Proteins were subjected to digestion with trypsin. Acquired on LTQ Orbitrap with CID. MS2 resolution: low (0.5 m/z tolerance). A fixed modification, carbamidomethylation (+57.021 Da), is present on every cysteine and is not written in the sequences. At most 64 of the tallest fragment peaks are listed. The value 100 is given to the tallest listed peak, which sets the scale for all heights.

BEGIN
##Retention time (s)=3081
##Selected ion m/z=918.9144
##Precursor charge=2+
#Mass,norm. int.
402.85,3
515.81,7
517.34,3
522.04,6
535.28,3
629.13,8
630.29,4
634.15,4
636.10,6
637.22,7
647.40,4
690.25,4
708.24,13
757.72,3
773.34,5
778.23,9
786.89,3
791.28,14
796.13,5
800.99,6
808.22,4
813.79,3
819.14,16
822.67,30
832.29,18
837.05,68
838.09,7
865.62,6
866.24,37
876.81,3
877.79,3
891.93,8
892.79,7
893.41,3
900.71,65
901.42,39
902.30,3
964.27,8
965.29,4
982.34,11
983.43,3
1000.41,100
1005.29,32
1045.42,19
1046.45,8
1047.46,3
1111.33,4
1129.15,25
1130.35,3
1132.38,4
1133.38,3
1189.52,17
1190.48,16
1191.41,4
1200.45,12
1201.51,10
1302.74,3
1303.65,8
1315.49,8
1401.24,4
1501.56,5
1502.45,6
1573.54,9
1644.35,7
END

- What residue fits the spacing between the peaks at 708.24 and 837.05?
  Measured gap 128.81 versus residue mass 129.04: a match to glutamate (E).

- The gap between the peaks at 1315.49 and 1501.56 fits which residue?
  The residue matching the gap of 186.07 is tryptophan (W), residue mass 186.08.

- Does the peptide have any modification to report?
  No modification to report.

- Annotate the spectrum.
  b4: 522.04
y7: 636.10
b5: 637.22
b6-H2O: 690.25
b6: 708.24
b7-H2O: 819.14
y9: 832.29
b7: 837.05
b7 iso1: 838.09
y11-H2O: 982.34
y11-H2O iso1: 983.43
y11: 1000.41
b9: 1005.29
y12-H2O: 1111.33
y13: 1200.45
y14: 1315.49
y15: 1501.56
b14: 1502.45
b15: 1573.54

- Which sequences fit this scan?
  * TSFWDAEPAPVEATAASS, probability 0.99

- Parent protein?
  Copper chaperone (Os08g0205400, A3BQM1), residues 64 to 81.

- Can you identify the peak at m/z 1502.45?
  The ion at m/z 1502.45 is b14, corresponding to the first 14 residues (TSFWDAEPAPVEAT), charge 1+.

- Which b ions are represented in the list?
  b4, b5, b6, b7, b9, b14 and b15.